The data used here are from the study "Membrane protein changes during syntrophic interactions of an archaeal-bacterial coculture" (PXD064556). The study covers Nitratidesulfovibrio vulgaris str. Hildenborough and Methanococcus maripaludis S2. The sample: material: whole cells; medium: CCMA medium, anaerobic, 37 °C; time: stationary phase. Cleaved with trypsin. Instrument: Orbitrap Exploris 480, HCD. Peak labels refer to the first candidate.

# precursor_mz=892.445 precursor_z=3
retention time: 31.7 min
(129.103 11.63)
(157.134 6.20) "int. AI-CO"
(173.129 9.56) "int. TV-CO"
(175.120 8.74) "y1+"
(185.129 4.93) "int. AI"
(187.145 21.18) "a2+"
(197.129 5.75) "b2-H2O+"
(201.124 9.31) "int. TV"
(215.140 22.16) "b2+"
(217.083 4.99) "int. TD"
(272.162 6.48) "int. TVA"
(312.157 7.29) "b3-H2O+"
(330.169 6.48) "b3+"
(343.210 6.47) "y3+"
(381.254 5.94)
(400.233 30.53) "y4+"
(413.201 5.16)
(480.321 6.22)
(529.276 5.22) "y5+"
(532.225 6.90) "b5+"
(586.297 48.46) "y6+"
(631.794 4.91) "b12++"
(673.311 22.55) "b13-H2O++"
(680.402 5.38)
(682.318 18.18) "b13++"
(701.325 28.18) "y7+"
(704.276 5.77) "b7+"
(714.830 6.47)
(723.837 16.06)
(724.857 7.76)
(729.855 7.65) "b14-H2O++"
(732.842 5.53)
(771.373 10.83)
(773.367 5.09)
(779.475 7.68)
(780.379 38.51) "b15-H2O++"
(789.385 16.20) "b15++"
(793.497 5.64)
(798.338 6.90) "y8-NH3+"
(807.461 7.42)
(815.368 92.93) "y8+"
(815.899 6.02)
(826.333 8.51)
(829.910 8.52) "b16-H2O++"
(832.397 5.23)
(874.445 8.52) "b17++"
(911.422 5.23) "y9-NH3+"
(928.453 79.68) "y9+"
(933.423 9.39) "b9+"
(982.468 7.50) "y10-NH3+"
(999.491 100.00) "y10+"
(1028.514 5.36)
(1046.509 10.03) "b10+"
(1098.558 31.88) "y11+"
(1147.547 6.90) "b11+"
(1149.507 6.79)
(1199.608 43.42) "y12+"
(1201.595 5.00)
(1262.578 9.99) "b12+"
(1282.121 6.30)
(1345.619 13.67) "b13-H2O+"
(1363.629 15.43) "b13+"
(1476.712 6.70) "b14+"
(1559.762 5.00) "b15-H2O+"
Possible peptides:
- ITDSDGDTKLTDTITVAINDGEGPAR	99%
Share of listed intensity explained: 84%
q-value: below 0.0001
Protein's organism: Nitratidesulfovibrio vulgaris
Precursor neutral mass: 2674.313 Da